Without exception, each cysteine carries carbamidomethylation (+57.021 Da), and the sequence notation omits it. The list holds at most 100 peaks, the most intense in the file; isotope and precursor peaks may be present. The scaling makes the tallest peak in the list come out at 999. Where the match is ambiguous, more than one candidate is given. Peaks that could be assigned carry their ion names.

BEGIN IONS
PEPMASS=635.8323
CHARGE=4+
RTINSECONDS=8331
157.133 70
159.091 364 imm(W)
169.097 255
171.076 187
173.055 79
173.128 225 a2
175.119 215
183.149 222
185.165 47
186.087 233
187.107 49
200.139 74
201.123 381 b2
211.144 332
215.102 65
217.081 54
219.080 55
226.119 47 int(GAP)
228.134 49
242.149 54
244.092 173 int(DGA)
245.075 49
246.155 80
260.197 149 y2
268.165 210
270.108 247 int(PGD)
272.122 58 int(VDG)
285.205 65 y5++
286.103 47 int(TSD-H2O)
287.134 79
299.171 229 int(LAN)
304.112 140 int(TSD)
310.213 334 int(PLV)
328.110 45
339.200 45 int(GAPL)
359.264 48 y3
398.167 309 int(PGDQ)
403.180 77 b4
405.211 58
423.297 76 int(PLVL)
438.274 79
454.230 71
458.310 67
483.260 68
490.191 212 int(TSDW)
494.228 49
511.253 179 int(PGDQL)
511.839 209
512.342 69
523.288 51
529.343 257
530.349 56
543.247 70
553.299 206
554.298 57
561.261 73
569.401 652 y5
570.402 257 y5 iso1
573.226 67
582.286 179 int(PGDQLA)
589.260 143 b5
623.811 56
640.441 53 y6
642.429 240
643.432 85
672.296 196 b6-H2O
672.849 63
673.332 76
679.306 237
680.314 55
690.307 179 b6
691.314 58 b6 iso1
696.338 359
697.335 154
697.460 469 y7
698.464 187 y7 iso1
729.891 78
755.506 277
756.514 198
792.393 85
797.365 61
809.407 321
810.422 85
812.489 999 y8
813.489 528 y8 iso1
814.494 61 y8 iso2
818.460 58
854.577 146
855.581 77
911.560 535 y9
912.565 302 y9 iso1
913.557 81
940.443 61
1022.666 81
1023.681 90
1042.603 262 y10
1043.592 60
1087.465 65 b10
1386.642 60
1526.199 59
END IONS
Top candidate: VTSDWTPGDQLANLMVDGAPLVLK
Assignment confidence: 99%
Cleavages seen: 13 of 23; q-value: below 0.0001; Taxon: Ruegeria pomeroyi; Observed mass: 2539.300 Da; Stretches of unproven order: V1-T2, S3-D4, P7-Q10, L11-L14, P20-L21, L23-K24

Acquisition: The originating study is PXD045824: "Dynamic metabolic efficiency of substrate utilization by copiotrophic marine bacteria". Species listed for the study: Alteromonas macleodii and Ruegeria pomeroyi DSS-3. Conditions of this sample: strain: DSS-3; material: cells; medium: acetate. The protease used was trypsin. Acquired on Orbitrap Fusion.